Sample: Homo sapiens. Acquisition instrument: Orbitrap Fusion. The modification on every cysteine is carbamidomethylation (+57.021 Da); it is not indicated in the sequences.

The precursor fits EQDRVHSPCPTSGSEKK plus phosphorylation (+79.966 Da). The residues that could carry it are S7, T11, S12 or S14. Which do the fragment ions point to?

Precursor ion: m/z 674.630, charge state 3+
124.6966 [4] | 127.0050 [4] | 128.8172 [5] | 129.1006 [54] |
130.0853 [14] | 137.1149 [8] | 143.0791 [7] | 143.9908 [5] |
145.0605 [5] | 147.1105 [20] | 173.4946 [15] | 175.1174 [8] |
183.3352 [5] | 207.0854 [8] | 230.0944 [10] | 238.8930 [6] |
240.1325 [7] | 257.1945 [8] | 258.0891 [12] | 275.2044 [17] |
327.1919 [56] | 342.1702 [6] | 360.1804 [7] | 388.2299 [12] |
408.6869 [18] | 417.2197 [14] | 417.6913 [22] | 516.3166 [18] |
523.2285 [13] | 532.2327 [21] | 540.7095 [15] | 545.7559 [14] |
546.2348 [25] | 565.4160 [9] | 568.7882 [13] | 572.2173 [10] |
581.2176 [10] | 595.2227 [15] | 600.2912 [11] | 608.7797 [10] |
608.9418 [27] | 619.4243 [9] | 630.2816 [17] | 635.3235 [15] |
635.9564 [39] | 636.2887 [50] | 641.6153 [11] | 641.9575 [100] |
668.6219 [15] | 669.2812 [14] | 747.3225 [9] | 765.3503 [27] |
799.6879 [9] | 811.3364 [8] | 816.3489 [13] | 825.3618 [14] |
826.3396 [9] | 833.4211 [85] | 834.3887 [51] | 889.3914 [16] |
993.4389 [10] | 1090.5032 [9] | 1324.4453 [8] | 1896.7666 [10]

Ion(s) y10^2 at 545.7559, b9^2 at 595.2227 and y8 at 833.4211: match for S7, no match for T11. Placement on S7 fits b9^2 at 595.2227, y6 at 635.3235 and y8 at 833.4211; placement on S12 does not. Compatible with b9^2 at 595.2227, y6 at 635.3235 and y8 at 833.4211: S7. Not compatible: S14. The modification sits at S7, so the peptide is EQDRVHS[Phospho]PCPTSGSEKK.

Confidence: 99%
Peak labels: 641.96 = parent-98^3; 833.42 = y8; 129.10 = y1-18; 834.39 = b7-98; 765.35 = b6; 546.23 = b9-98^2; 417.69 = b7-98^2; 147.11 = y1; 275.20 = y2; 889.39 = b16-98^2; 595.22 = b9^2; 668.62 = parent-18^3; 635.32 = y6; 545.76 = y10^2; 130.09 = y1-17; 417.22 = y8^2; 825.36 = y14^2; 816.35 = y14-18^2; 258.09 = PC internal; 993.44 = y9; 230.09 = PC-28 internal; 1090.50 = y10; 747.32 = y13^2; 257.19 = y2-18; 360.18 = y7-17^2; 145.06 = SG internal